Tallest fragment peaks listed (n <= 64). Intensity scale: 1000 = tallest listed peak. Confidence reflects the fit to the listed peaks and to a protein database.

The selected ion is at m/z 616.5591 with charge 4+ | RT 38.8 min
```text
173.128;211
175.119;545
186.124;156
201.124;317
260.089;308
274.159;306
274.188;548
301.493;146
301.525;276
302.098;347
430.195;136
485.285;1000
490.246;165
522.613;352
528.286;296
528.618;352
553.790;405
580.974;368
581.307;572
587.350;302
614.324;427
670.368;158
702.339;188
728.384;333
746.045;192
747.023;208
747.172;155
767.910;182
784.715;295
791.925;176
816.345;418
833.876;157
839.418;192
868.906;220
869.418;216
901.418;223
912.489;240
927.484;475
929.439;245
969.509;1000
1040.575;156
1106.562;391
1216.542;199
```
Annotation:
y1 +R 175.119
y2 +V 274.188
y3^2 +P 186.124
y5 +GG 485.285
y6 +E 614.324
y10 912.489
y11 +G 969.509
y12 +H 1106.562
y12^2 553.790
b8 816.345
b9 +L 929.439
b18^2 868.906
a2 201.124
Putative peptide: IDDDGRGSLPMTVHGGGALEGGPVR
Confidence: 90%
Calculated monoisotopic mass: 2462.1972 Da | Precursor error: +4.1 ppm | Explained intensity: 44% | Cleavages seen: 11 of 24 | Precursor neutral mass: 2462.207 Da | Order not shown by the fragments: I1-S8, P10-V13, G16-A18

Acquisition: The material is from Streptomyces peucetius subsp. caesius. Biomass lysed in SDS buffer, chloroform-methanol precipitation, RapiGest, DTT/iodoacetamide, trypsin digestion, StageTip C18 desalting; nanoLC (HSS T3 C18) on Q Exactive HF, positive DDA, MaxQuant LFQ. The peptides come from proteins digested with trypsin. The instrument was Q Exactive HF, and the fragmentation method was HCD.